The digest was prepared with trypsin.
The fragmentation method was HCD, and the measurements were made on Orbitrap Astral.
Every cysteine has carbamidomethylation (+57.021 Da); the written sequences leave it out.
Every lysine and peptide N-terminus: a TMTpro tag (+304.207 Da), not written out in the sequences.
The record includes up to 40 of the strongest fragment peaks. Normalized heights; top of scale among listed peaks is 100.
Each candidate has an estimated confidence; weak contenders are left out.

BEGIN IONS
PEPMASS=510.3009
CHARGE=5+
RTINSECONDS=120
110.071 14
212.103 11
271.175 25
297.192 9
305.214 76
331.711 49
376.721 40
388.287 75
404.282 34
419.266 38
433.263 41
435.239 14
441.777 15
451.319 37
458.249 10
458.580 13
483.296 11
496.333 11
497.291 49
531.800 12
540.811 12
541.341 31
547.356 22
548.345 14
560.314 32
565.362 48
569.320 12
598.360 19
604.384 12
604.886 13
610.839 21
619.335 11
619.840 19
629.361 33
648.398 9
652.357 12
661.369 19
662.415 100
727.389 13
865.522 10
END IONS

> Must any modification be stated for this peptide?
Negative.

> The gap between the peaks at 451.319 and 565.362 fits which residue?
Spacing 114.043 -> asparagine (N), residue mass 114.043.

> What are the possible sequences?
VHGPGIQSGTTNKPNK
Match probability: 0.99

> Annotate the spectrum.
451.32  y1
565.36  y2
662.42  y3
331.71  y3^2
604.89  y5^2
404.28  b1
541.34  b2
271.18  b2^2
598.36  b3
376.72  b5^2
865.52  b6
433.26  b6^2
497.29  b7^2
540.81  b8^2
569.32  b9^2
619.84  b10^2
727.39  b12^2
629.36  b13^3
547.36  y2-H2O
531.80  b8-H2O^2
560.31  b9-H2O^2
610.84  b10-H2O^2
661.37  b11-H2O^2
212.10  int. PN
648.40  int. TNK
110.07  immonium H
305.21  intact tag

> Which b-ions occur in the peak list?
b1, b2, b3, b5, b6, b7, b8, b9, b10, b12 and b13.

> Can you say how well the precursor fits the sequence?
Calculated m/z: 510.3023; error: -2.7 ppm.

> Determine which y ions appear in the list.
y1, y2, y3 and y5.

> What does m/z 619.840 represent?
m/z 619.840 is labelled b10^2, which refers to the first 10 residues (VHGPGIQSGT), charge 2+.